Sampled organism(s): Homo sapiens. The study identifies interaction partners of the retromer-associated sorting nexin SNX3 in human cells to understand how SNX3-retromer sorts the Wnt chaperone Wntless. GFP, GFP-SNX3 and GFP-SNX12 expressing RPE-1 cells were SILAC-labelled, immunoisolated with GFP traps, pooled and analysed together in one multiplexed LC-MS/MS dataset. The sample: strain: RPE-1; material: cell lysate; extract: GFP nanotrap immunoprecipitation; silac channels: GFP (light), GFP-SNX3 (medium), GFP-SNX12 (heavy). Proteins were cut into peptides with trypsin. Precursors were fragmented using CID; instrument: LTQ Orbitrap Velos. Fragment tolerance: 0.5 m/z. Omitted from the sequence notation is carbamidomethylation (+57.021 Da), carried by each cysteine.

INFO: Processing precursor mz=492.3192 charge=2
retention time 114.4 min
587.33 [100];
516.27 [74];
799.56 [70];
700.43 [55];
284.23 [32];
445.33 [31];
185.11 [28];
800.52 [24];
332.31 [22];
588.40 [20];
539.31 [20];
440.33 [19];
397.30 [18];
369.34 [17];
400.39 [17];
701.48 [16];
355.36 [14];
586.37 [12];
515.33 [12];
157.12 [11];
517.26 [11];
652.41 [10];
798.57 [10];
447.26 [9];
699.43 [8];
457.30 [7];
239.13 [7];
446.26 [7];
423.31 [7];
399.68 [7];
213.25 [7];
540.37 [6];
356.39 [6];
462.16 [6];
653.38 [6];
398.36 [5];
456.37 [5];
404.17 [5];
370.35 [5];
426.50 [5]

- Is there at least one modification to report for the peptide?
  Yes. Mods: a heavy SILAC label on R9.

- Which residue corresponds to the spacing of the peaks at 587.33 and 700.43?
  gap=113.10; residue=leucine or isoleucine (L/I); residue mass=113.08

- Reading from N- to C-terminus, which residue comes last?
  R, that is, arginine.

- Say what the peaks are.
  y2 +FR(+10.01) 332.31
y3 +I 445.33
y4 +A 516.27
y5 +A 587.33
y6 +L 700.43
y7 +V 799.56
y7^2 400.39
b3 +AIV 284.23
b4 +L 397.30
b6 +AA 539.31
b7 +I 652.41
a2 157.12
a5 440.33
y1 or b2 185.11
b4+i 398.36
y3+i 446.26
y4+i 517.26
b6+i 540.37
y5+i 588.40
y6+i 701.48
y7+i 800.52

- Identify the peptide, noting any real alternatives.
  1. AIVLAAIFR(+10.01): 0.99

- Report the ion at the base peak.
  The signal at m/z 587.33 is annotated y5: the last 5 residues (AAIFR), charge 1+.